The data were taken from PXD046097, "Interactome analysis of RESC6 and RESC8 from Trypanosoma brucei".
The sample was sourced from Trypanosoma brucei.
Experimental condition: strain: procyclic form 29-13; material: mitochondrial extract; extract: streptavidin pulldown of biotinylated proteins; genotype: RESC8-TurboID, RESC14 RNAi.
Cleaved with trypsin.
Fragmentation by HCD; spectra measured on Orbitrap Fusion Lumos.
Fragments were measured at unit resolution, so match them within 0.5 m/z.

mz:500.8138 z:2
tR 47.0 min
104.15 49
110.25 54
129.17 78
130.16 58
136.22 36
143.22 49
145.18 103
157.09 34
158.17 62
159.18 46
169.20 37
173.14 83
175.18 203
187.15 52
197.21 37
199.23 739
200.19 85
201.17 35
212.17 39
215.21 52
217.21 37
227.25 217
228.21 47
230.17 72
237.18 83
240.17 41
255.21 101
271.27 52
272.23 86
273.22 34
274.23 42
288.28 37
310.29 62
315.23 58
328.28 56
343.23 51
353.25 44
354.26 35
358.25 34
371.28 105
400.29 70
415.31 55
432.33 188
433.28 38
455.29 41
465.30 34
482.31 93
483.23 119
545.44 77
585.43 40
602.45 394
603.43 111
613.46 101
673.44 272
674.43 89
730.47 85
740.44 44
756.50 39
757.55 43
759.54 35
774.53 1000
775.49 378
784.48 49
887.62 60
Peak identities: 175.18 is y1, 288.28 is y2, 432.33 is y4, 545.44 is y5, 602.45 is y6, 673.44 is y7, 774.53 is y8, 887.62 is y9, 227.25 is b2, 328.28 is b3, 158.17 is y1-NH3, 271.27 is y2-NH3, 358.25 is y3-NH3, 415.31 is y4-NH3, 585.43 is y6-NH3, 756.50 is y8-H2O, 757.55 is y8-NH3, 310.29 is b3-H2O, 199.23 is a2, 371.28 is a4, 433.28 is y4 M+1, 603.43 is y6 M+1, 674.43 is y7 M+1, 775.49 is y8 M+1
Best match: LITAGIGSLR (firm)
Mods: none; Intensity explained: 65%; Bond coverage: 8 of 9; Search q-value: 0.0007; From protein: Cilia- and flagella-associated protein 52 (Tb11.02.5550, Q384Q0); Species: Trypanosoma brucei; Order taken from the database: G7-S8